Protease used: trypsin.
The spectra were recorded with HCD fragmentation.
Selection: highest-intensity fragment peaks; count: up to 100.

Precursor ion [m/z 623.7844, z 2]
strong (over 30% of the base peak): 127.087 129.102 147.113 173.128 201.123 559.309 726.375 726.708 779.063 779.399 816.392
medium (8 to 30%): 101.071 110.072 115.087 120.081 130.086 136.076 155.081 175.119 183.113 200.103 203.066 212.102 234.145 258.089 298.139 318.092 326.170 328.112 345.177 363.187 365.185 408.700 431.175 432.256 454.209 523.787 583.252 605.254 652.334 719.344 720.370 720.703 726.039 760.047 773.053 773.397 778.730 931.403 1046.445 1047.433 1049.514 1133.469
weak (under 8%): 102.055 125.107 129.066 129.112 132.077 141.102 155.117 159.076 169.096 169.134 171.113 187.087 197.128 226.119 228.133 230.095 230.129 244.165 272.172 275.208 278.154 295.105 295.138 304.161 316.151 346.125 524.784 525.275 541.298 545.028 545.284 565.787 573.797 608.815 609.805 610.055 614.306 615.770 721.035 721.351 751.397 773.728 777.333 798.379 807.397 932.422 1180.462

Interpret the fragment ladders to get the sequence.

Precursor m/z = 623.7844, charge = 2+, neutral mass = 1245.554 Da.

From the C-terminus, the y series, with water plus one proton (19.018) as its origin:
y1 147.113: +128.095 = K
y2 234.145: +87.032 = S
y3 363.187: +129.042 = E
y5 559.309: +196.122 = a gap that may be P + V (this step gives no order)
y6 719.344: +160.035 = C(+57.02)
y7 816.392: +97.048 = P
y9 1046.445: +230.053 = a mass that would fit D + D
y10 1133.469: +87.024 = S
Delta (MH+ - last y): 113.09 = L/I

b series, N-terminal residue first, counted from a proton (1.007):
b2 201.123: +200.116 = a gap that may be L/I + S, or T + V (this step gives no order)
b3 316.151: +115.028 = D
b4 431.175: +115.024 = D

So far the sequence reads LSDDPC[Carbamidomethyl][196.122 Da]ESK, with masses in place of the unread parts. Any L could be I.

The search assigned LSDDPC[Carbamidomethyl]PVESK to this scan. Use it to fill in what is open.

196.122: PV, 196.121 by calculation
Calculated mass 1245.555 Da; observed 1245.554 Da.

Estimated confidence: confident, 99%
Marked peaks: 102.055 -> E immonium, 129.102 -> y1-H2O, 130.086 -> y1-NH3, 147.113 -> y1, 173.128 -> a2, 183.113 -> b2-H2O, 201.123 -> b2, 234.145 -> y2, 298.139 -> b3-H2O, 316.151 -> b3, 318.092 -> internal-SDD, 326.170 -> internal-PVE, 328.112 -> internal-DDP, 345.177 -> y3-H2O, 363.187 -> y3, 408.700 -> y7++, 431.175 -> b4, 454.209 -> internal-PC[Carbamidomethyl]PV, 541.298 -> y5-H2O, 559.309 -> y5, 583.252 -> internal-PC[Carbamidomethyl]PVE, 719.344 -> y6, 798.379 -> y7-H2O, 816.392 -> y7, 1046.445 -> y9, 1133.469 -> y10